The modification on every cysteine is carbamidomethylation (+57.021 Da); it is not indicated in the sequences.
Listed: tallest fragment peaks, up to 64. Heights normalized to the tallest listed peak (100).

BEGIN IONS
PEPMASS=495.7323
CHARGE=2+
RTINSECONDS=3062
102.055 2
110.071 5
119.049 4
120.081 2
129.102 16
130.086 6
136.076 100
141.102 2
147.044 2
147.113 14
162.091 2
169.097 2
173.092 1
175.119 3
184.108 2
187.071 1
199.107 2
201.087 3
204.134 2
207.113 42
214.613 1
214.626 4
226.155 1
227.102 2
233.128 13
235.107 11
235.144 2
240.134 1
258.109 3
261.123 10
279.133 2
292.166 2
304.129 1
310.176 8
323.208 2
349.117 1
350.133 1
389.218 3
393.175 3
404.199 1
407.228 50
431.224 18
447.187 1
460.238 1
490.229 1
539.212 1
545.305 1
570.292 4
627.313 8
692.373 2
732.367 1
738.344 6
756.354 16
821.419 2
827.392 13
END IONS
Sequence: YAEGYPYK
Estimated probability: 99%
Modifications: none
Precursor error: +0.6 ppm
Intensity explained: 81%
Bonds covered: 7 of 7
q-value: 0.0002
Stretches of unproven order: none
Peak labels: 102.055 imm. E; 129.102 y1-18; 130.086 y1-17; 136.076 imm. Y; 147.113 y1; 173.092 internal-AE-28; 187.071 internal-EG; 201.087 internal-AE; 207.113 a2; 233.128 internal-YP-28; 235.107 b2; 258.109 internal-AEG; 261.123 internal-YP; 292.166 y2-18; 310.176 y2; 350.133 internal-EGY; 389.218 y3-18; 407.228 y3; 447.187 internal-EGYP; 570.292 y4; 627.313 y5; 738.344 y6-18; 756.354 y6; 827.392 y7

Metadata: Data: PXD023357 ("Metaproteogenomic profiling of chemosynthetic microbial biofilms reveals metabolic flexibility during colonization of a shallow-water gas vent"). Sample details: organism: microbial mat metagenome (Epsilon- and Gammaproteobacteria); material: filamentous microbial biofilm; setting: shallow-water marine gas vent, about 3 m depth; extract: total protein, Laemmli buffer and urea, in-gel trypsin digest; method: label-free nanoLC-MS/MS, C18, Q Exactive HF, data-dependent acquisition. Protease used: trypsin.